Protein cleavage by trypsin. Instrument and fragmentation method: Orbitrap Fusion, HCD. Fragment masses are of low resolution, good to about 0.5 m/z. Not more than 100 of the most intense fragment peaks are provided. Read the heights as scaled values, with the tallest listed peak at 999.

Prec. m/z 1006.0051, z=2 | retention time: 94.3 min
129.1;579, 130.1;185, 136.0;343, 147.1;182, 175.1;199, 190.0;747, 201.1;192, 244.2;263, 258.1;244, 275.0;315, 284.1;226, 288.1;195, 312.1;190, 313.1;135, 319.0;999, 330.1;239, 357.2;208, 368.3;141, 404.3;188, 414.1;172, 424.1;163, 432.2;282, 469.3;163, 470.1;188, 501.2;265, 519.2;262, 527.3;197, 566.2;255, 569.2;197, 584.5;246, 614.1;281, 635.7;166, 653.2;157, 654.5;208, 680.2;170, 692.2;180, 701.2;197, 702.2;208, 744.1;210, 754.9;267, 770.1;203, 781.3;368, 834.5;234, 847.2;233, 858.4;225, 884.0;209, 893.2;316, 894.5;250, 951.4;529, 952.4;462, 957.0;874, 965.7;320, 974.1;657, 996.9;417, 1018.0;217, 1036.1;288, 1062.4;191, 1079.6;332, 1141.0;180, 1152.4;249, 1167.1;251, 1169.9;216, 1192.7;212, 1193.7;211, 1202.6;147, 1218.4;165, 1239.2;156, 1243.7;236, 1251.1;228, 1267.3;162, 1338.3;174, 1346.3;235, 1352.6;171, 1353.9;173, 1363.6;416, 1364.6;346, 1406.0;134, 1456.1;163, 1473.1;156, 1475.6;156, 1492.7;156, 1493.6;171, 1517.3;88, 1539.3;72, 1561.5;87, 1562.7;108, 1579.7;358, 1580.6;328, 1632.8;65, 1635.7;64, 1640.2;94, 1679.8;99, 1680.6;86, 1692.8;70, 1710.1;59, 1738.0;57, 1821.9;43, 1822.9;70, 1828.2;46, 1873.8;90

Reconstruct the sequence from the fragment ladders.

Precursor neutral mass is 2009.996 Da (m/z 1006.0051, charge state 2+).

The y ions, taken from the C-terminus, build up from water plus a proton (19.018):
y1 147.1: +128.1 = K/Q
y2 275.0: +127.9 = K/Q
y ion 680.2: +405.2 = a stretch of undetermined residues
y ion 781.3: +101.1 = T
y ion 894.5: +113.2 = L/I
y ion 951.4: +56.9 = G
y ion 1079.6: +128.2 = K/Q
y ion 1192.7: +113.1 = L/I
y ion 1363.6: +170.9 = possibly G + N
y ion 1492.7: +129.1 = E
y ion 1579.7: +87.0 = S
y ion 1692.8: +113.1 = L/I
y ion 1821.9: +129.1 = E
From the final y ion to the full peptide (MH+): 189.1 = a stretch of undetermined residues

The b series is read from the N-terminus and starts from a proton (1.007):
b ion 190.0: +189.0 = a stretch of undetermined residues
b ion 319.0: +129.0 = E
b ion 432.2: +113.2 = L/I
b ion 519.2: +87.0 = S

So far the sequence reads <gap 189.0>ELSE<gap 170.9>L(K/Q)GLT<gap 405.2>(K/Q)(K/Q), with masses in place of the unread parts. L is written for L/I.

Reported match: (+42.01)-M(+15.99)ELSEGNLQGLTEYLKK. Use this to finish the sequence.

(+42.01)-M(+15.99) accounts for the 189.0 gap (calc. 189.046).
GN accounts for the 170.9 gap (calc. 171.064).
EYL accounts for the 405.2 gap (calc. 405.190).
Its calculated mass is 2009.998 Da, and the precursor gives 2009.996.

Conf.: 99%
Assigned peaks: y1 147.1; y2 275.0; y5 680.2; y6 781.3; y7 894.5; y8 951.4; y9 1079.6; y10 1192.7; y12 1363.6; y13 1492.7; y14 1579.7; y15 1692.8; y16 1821.9; b1 190.0; b2 319.0; b3 432.2; b4 519.2; y1-H2O 129.1; y2-NH3 258.1; y14-NH3 1562.7; b3-H2O 414.1; b4-H2O 501.2; precursor-H2O++ 996.9; immonium Y 136.0; y12 M+1 1364.6; y13 M+1 1493.6; y14 M+1 1580.6